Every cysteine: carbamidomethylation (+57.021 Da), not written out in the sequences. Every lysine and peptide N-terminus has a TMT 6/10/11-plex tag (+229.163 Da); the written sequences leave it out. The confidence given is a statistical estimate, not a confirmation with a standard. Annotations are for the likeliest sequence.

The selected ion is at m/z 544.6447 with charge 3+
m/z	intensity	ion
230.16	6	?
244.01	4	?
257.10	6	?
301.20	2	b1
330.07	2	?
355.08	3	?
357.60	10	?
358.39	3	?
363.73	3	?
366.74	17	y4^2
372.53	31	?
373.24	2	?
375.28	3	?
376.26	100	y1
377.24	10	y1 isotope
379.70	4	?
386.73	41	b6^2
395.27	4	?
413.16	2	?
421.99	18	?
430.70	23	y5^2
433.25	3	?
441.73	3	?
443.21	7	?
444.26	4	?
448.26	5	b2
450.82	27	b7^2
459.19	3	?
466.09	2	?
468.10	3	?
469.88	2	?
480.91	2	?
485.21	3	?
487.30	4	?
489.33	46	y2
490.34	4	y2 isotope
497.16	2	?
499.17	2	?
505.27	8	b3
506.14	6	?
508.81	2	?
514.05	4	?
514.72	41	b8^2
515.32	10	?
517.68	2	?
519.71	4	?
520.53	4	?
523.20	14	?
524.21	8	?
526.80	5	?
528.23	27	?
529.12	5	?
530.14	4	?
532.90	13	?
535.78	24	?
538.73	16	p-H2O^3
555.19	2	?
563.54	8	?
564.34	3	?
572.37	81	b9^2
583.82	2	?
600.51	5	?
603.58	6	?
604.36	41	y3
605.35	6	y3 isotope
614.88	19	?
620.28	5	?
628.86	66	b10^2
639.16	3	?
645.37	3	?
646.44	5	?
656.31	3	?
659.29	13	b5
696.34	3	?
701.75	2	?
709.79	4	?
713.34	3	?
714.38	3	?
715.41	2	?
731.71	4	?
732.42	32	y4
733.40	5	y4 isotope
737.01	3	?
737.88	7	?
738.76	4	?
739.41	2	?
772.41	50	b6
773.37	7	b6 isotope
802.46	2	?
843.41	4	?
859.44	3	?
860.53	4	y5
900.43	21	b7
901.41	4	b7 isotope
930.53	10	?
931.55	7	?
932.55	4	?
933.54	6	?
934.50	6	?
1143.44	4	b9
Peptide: AM[+15.9949]GPGIQQDIK
Certainty: 99%
Alternative assignments: -
PTMs: oxidation on M2 | Error: +0.3 ppm | Bond coverage: 9 of 10 | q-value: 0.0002 | Taxon: Homo sapiens | Observed mass: 1630.912 Da

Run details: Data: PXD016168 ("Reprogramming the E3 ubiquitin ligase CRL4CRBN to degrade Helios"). Species sampled: Homo sapiens. The proteins were cleaved with trypsin. Instrument and fragmentation method: Orbitrap Fusion Lumos, CID. Low-resolution MS/MS; allow 0.5 m/z on fragment masses.